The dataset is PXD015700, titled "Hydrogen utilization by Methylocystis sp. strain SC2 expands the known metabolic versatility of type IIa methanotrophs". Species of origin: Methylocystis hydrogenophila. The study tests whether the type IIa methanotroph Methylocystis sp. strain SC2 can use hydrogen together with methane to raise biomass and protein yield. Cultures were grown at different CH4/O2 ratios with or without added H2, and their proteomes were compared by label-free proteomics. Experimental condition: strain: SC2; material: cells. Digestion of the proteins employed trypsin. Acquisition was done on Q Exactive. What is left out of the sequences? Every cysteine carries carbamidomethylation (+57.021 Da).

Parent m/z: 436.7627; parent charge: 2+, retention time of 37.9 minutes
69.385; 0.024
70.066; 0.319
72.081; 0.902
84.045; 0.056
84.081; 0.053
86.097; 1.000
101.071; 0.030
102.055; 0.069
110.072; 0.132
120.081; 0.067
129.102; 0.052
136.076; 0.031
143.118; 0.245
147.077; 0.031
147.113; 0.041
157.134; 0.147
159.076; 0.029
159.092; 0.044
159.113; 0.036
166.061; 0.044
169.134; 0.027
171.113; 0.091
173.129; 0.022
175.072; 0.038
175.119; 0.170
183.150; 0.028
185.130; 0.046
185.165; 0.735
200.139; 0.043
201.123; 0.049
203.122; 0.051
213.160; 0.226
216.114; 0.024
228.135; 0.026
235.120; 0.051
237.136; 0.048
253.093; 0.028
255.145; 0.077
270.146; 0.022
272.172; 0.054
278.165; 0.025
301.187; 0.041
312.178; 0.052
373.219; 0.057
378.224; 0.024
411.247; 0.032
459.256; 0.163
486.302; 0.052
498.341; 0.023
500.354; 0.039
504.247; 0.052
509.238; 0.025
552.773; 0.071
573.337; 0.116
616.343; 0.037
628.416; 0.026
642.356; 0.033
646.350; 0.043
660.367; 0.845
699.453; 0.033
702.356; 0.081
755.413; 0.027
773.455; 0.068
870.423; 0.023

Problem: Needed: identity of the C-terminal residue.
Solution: Arginine (R).

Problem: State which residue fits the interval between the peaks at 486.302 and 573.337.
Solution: A gap of 87.035 fits serine (S), residue mass 87.032.

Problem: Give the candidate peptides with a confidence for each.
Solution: VLSSLTPR (prob. 99%)

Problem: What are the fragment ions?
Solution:
- y1 +R, 175.119
- y2 +P, 272.172
- y3 +T, 373.219
- y4 +L, 486.302
- y5 +S, 573.337
- y6 +S, 660.367
- y7 +L, 773.455
- b2 +VL, 213.160
- y2-NH3, 255.145
- y5-H2O 2+, 278.165
- y6-H2O, 642.356
- y7-H2O 2+, 378.224
- a2, 185.165
- SS-CO internal, 147.077
- LS-CO internal, 173.129
- SS internal, 175.072
- LS internal, 201.123
- imm P, 70.066
- imm V, 72.081
- imm L/I, 86.097

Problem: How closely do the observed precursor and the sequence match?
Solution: Theoretical m/z = 436.7636, thus error = -2.1 ppm.

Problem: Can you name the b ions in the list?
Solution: b2.